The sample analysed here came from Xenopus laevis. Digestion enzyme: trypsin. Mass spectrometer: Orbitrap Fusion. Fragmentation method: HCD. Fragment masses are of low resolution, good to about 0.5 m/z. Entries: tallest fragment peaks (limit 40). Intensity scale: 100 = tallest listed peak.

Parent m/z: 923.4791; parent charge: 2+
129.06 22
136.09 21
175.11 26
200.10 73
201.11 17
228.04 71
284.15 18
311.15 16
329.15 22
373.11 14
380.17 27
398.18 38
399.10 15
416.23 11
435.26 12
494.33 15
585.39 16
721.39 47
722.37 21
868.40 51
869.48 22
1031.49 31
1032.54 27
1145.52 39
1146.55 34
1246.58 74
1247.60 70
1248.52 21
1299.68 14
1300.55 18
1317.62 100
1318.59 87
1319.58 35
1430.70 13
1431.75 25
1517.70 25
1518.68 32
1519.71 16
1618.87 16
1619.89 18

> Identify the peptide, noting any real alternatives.
1. NLTSIATNYFGTQFLR (confidence 0.99)

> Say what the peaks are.
136.09 (imm. Y), 175.11 (y1), 200.10 (a2), 228.04 (b2), 311.15 (b3-H2O), 329.15 (b3), 398.18 (b4-H2O), 416.23 (b4), 435.26 (y3), 721.39 (y6), 722.37 (y6 M+1), 868.40 (y7), 869.48 (y7 M+1), 1031.49 (y8), 1145.52 (y9), 1146.55 (y9 M+1), 1246.58 (y10), 1247.60 (y10 M+1), 1299.68 (y11-H2O), 1300.55 (y11-NH3), 1317.62 (y11), 1318.59 (y11 M+1), 1430.70 (y12), 1517.70 (y13), 1618.87 (y14), 1619.89 (y14 M+1)

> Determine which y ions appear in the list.
y1, y3, y6, y7, y8, y9, y10, y11, y12, y13 and y14.

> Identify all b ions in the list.
b2, b3 and b4.

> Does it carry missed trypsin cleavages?
None were missed.

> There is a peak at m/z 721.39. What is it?
m/z: 721.39 | Ion: y6 | Description: the last 6 residues (GTQFLR), charge 1+